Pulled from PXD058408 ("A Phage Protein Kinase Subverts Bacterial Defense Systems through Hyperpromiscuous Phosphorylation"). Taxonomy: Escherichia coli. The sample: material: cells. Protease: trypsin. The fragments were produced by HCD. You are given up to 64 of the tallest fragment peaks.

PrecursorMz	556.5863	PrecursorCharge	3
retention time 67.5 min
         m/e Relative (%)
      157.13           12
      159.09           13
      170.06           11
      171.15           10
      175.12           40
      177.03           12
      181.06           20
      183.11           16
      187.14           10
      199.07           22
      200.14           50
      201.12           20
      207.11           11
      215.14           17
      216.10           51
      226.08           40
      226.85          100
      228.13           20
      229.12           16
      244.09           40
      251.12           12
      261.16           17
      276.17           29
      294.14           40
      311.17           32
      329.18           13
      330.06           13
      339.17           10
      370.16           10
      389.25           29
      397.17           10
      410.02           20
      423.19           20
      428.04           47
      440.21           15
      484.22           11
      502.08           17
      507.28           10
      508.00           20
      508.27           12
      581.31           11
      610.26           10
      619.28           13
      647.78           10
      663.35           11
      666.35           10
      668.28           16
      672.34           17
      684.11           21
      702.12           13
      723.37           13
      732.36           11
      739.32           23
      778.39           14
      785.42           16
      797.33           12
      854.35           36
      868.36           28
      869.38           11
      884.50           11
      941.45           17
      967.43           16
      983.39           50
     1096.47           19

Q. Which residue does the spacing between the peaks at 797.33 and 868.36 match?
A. Peak-to-peak difference 71.03; matches alanine (A), residue mass 71.04.

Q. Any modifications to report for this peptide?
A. Yes. Modification list: glutathionylation on C9.

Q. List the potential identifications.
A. ENITNLDAC(+305.07)ITR
Estimated confidence: 0.90

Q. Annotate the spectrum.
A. 216.10 [a2+], 983.39 [y6+], 175.12 [y1+], 244.09 [b2+], 226.08 [b2-H2O+], 389.25 [y3+], 276.17 [y2+], 868.36 [y5+], 1096.47 [y7+], 440.21 [b4-H2O+], 329.18 [a3+], 797.33 [y4+], 339.17 [b3-H2O+]

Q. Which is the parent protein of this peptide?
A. PTS system glucose-specific EIICB component (ptsG, P69788), residues 413 to 424.